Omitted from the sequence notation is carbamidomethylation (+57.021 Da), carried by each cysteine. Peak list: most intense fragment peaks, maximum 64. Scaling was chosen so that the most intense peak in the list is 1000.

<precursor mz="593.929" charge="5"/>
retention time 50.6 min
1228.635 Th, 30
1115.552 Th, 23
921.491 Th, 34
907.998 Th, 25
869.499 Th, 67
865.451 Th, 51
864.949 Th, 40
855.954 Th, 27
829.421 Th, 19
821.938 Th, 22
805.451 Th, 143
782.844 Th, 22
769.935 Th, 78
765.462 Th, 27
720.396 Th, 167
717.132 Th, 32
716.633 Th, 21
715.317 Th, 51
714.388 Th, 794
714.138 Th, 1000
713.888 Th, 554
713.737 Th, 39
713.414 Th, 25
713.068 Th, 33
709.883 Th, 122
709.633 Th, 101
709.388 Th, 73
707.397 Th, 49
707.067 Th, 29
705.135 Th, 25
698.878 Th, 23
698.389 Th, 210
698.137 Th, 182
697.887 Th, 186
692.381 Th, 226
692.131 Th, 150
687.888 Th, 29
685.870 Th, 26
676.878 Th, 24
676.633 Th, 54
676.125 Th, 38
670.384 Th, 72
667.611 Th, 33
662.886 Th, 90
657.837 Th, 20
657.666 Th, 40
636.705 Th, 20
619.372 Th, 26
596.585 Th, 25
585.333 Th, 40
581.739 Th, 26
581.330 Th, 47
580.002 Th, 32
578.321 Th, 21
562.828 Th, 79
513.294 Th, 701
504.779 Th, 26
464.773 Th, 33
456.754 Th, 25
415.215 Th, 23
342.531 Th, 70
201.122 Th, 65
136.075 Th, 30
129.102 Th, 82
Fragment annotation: y8^2 = 464.773, y9^2 +P = 513.294, y9^3 = 342.531, y10^2 +V = 562.828, y11^2 +L = 619.372, y12^2 +S = 662.886, y13^2 +D = 720.396, y14^2 +V = 769.935, y15^2 +A = 805.451, y16^2 +K = 869.499, y16^3 = 580.002, y18^3 +GI = 636.705, y19^3 +T = 670.384, y20^3 +Q = 713.068, b2 +IS = 201.122, b5 +VRE = 585.333, b7 +PM[Oxidation] = 829.421, b7^2 = 415.215, b10 +QTG = 1115.552, b11 +I = 1228.635, b13^2 +KA = 714.388, b16^2 +VDS = 864.949, b17^2 +L = 921.491, y9-NH3^2 = 504.779, b16-H2O^2 = 855.954, b16^2 M+1 = 865.451
Ranking:
1. ISVREPM[Oxidation]QTGIKAVDSLVPIGRGQREL (99%)
Modified residues: oxidation on M7 | Molecular formula: C127H221N39O40S | Bonds covered: 15 of 26 | From protein: ATP synthase F(1) complex subunit alpha, mitochondrial (ATP5F1A, P25705) | Location: 183-209 | Residues the ladder does not order: I1-S2, V3-E5, P6-M7, I20-L27

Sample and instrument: The sample derives from Homo sapiens. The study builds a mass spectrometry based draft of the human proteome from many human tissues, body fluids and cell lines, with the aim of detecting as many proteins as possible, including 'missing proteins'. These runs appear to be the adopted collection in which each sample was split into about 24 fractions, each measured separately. Which fragmentation method? HCD.